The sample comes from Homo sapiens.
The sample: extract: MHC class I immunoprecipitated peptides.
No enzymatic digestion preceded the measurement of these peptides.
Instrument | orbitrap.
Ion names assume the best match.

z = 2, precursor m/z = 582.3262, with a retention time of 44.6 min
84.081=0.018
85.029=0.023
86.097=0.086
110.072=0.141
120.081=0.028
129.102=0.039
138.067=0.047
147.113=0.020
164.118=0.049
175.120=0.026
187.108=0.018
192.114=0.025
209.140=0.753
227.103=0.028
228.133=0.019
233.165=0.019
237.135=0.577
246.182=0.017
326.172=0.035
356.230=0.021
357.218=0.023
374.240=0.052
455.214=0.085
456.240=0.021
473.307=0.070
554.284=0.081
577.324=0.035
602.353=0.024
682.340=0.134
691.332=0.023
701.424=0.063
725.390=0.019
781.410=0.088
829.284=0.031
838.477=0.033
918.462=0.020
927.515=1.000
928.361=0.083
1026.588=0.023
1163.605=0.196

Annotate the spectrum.
m/z 147.113: y1 +K
m/z 246.182: y2 +V
m/z 374.240: y3 +Q
m/z 473.307: y4 +V
m/z 602.353: y5 +E
m/z 701.424: y6 +V
m/z 927.515: y8 +PE
m/z 1026.588: y9 +V
m/z 237.135: b2 +HV
m/z 691.332: b6
m/z 918.462: b8 +VQ
m/z 129.102: y1-H2O
m/z 356.230: y3-H2O
m/z 357.218: y3-NH3
m/z 209.140: a2
m/z 227.103: int. PE
m/z 228.133: int. VQ
m/z 326.172: int. VPE
m/z 455.214: int. PEVE
m/z 554.284: int. PEVEV
m/z 682.340: int. PEVEVQ
m/z 84.081: imm(K-NH3)
m/z 110.072: imm(H)

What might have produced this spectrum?
HVPEVEVQVK (near certain)

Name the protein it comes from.
SNRPN upstream reading frame protein (SNURF, Q9Y675), residues 17 to 26.

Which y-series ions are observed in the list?
y1, y2, y3, y4, y5, y6, y8 and y9.